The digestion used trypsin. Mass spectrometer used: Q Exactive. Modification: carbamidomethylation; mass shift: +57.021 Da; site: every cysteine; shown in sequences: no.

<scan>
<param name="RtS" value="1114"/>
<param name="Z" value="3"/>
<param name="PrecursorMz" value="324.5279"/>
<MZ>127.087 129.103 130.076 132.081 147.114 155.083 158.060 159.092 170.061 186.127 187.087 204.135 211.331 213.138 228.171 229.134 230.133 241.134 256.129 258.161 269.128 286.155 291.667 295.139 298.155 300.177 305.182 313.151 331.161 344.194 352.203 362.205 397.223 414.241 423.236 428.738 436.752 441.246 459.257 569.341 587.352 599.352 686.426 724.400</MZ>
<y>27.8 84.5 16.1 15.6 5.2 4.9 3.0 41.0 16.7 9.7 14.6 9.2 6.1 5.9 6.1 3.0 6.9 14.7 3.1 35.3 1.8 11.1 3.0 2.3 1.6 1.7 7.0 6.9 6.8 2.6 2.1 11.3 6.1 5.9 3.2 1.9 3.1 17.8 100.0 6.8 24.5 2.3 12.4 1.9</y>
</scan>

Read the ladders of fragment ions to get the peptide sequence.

The 3+ precursor ion, m/z 324.5279, has neutral mass 970.562 Da.

Reading from the C-terminal end, the y series starts at water plus a proton (19.018):
y1 147.114: +128.096 = K
y2 204.135: +57.021 = G
y3 305.182: +101.047 = T
y4 362.205: +57.023 = G
y5 459.257: +97.052 = P
y6 587.352: +128.095 = K
y7 686.426: +99.074 = V
Between the last y ion and the whole peptide (MH+): 285.14 = possibly E + R, or V + W (order not shown)

Putting the steps together: [285.14]VKPGTGK. This is not a full sequence.

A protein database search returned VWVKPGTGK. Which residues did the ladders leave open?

Gap 285.14 -> VW (285.148)
Peptide mass: 970.560 Da (calculated).

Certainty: 99%
Fragment matches:
147.114 y1
204.135 y2
305.182 y3
362.205 y4
459.257 y5
230.133 y5^2
587.352 y6
686.426 y7
436.752 y8^2
286.155 b2
129.103 y1-H2O
344.194 y4-H2O
441.246 y5-H2O
569.341 y6-H2O
258.161 a2
127.087 int PG-CO
155.083 int PG
228.171 int VK
256.129 int PGT
313.151 int PGTG
159.092 Imm-W